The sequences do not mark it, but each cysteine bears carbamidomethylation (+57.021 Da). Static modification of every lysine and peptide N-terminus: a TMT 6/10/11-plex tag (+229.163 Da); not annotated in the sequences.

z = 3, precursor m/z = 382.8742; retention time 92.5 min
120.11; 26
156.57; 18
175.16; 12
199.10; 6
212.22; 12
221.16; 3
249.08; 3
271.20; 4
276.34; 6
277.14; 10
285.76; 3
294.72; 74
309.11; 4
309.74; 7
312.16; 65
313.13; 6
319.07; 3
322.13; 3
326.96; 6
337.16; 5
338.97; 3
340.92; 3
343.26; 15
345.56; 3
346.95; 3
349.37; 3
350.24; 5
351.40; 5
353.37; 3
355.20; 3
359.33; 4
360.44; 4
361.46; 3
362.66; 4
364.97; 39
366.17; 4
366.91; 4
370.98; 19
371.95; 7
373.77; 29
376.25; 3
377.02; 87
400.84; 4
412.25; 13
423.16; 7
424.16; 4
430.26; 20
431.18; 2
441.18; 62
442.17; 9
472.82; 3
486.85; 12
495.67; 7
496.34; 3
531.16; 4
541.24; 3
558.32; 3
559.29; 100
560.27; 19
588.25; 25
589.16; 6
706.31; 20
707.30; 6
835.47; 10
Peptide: ISEFEHR
Match confidence: 0.99
Close rivals: none
PTMs: only the fixed ones
Bond coverage: 6 of 6
From protein: 26S proteasome non-ATPase regulatory subunit 13 (Psmd13, B0BN93)
Location: 64-70
Taxon: Rattus norvegicus
Neutral mass: 1145.601 Da
Residues the ladder does not order: none
Matched peaks: 559.29 b3; 377.02 precursor-H2O 3+; 294.72 y4 2+; 312.16 y2; 441.18 y3; 120.11 Imm-F; 588.25 y4; 706.31 b4; 430.26 b2; 560.27 b3 iso1; 156.57 y2 2+; 343.26 b1; 412.25 b2-H2O; 175.16 y1; 486.85 b6 2+; 835.47 b5; 442.17 y3 iso1; 423.16 y3-H2O; 707.30 b4 iso1; 589.16 y4 iso1; 359.33 y5 2+; 431.18 b2 iso1

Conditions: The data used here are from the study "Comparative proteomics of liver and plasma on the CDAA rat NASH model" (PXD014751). organism=Rattus norvegicus. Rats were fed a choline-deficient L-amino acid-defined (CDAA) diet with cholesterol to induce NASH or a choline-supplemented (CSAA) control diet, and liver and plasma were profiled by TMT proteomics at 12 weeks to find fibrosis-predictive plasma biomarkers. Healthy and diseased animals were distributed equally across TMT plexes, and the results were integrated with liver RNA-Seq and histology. Sample details: strain: Han Wistar (RjHan:WI); time: 12 weeks on diet; diet: CDAA and CSAA animals mixed in one TMT plex. Digest: trypsin. Which instrument and fragmentation? Orbitrap Fusion Lumos and CID. Expect fragment mass errors of up to 0.5 m/z.